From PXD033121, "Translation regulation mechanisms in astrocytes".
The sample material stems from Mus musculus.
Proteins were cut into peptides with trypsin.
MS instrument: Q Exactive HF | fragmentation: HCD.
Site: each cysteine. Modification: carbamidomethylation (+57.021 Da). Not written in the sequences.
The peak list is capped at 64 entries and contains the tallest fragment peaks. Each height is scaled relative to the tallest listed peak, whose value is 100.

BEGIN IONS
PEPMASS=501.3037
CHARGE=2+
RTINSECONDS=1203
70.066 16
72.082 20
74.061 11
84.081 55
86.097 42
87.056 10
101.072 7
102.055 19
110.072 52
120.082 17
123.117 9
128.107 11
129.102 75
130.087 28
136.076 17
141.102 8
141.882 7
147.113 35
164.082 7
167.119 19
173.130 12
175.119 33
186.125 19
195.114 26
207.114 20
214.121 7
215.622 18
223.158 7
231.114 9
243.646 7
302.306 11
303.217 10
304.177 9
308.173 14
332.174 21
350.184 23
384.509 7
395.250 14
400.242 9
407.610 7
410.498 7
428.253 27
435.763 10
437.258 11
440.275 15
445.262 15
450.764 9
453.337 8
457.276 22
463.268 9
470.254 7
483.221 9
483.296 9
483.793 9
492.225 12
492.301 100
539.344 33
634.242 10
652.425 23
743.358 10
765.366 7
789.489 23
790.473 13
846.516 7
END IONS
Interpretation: [Acetyl]-LGHLVHRK
Conf.: probable, 85%
Formula: C45H76N16O10; Matched intensity: 59%; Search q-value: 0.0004; Order taken from the database: none
Ion assignments: 72.082 = Imm-V | 84.081 = Imm-K-NH3 | 86.097 = Imm-L/I | 110.072 = Imm-H | 128.107 = a1 | 129.102 = y1-H2O | 130.087 = y1-NH3 | 147.113 = y1 | 195.114 = b2-H2O | 303.217 = y2 | 308.173 = int GHL | 332.174 = b3-H2O | 350.184 = b3 | 395.250 = y6++ | 428.253 = b7++ | 440.275 = y3 | 445.262 = b4-H2O | 463.268 = b4 | 492.301 = prec-H2O++ | 539.344 = y4 | 652.425 = y5 | 789.489 = y6 | 846.516 = y7